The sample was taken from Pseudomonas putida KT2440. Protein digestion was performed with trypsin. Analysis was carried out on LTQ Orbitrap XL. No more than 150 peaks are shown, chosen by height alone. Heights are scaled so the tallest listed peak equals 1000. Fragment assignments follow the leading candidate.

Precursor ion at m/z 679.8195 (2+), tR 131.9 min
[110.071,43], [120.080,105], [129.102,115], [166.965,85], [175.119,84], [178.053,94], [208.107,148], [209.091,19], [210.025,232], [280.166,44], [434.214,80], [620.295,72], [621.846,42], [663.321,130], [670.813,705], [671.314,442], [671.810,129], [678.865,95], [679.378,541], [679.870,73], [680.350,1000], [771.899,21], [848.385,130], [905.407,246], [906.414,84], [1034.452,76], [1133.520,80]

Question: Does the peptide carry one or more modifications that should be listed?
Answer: Negative.

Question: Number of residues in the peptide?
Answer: 11 residues long.

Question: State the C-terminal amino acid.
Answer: R, that is, arginine.

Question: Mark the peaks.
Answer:
- y1, 175.119
- b2-18, 208.107
- b2-17, 209.091
- y3, 434.214
- y4, 620.295
- p-18^2+, 670.813
- p-18^2+ isotope, 671.314
- p-18^2+ 2nd isotope, 671.810
- y6, 848.385
- y7, 905.407
- y7 isotope, 906.414
- y8, 1034.452
- y9, 1133.520

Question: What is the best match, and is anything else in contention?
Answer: QPVEGPMWMQR, almost certain, 99%

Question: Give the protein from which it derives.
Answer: Xanthine permease (xanP, Q88FU0), residues 292 to 302.